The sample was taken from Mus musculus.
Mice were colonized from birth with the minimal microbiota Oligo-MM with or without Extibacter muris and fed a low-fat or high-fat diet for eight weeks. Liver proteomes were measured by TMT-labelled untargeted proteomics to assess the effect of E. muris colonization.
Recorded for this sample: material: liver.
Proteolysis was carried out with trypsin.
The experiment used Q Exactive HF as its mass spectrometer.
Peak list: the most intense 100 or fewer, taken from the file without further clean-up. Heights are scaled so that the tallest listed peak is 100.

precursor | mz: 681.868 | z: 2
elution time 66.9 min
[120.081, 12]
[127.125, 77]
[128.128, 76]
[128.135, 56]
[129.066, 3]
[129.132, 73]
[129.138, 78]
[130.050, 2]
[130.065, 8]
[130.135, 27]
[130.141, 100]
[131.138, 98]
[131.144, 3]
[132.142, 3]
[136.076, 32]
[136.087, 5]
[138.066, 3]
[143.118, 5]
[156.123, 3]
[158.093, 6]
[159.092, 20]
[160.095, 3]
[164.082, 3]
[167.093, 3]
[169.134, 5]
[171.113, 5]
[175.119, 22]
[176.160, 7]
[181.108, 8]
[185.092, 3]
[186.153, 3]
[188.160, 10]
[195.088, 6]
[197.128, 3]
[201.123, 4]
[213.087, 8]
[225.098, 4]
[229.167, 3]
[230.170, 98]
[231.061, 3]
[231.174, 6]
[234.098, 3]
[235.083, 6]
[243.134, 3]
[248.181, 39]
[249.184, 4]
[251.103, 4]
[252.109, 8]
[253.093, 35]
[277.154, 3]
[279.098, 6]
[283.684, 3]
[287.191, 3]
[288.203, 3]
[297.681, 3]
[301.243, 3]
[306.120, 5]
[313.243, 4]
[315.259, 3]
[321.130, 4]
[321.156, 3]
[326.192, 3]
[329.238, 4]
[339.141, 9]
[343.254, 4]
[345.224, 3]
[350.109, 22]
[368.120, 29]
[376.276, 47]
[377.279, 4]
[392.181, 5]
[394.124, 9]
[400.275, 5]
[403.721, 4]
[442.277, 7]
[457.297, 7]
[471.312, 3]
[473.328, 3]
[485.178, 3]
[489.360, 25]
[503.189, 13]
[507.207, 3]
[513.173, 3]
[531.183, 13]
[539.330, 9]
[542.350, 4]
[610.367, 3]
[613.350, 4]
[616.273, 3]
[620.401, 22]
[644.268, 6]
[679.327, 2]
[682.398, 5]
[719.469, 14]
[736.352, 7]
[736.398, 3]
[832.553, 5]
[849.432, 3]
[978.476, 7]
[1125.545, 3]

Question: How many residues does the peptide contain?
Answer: A total of 9 residues.

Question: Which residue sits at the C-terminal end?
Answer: Lysine, K.

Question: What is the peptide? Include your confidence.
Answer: HDDYLVMLK(+229.16) - 99%

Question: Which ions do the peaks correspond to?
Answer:
* 130.141 = reporter
* 230.170 = cleaved tag
* 131.138 = reporter
* 129.138 = reporter
* 127.125 = reporter
* 128.128 = reporter
* 129.132 = reporter
* 128.135 = reporter
* 376.276 = y_1
* 253.093 = b_2
* 136.076 = imm(Y)
* 368.120 = b_3
* 130.135 = reporter
* 489.360 = y_2
* 350.109 = b_3-H2O
* 620.401 = y_3
* 719.469 = y_4
* 503.189 = a_4
* 531.183 = b_4
* 394.124 = internal-DDY
* 235.083 = b_2-H2O
* 231.174 = cleaved tag iso1
* 644.268 = b_5
* 832.553 = y_5
* 392.181 = internal-DYL
* 225.098 = a_2
* 377.279 = y_1 iso1
* 132.142 = reporter iso1
* 616.273 = a_5
* 507.207 = internal-DDYL
* 513.173 = b_4-H2O
* 131.144 = reporter

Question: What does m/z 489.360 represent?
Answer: The ion observed at m/z 489.360 is y_2. It represents the last 2 residues (LK), charge 1+.

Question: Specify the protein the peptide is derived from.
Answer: RNA transcription, translation and transport factor protein (RTRAF, Q9CQE8), residues 146 to 154.

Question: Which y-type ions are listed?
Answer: y1, y2, y3, y4 and y5.

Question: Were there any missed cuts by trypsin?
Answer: No.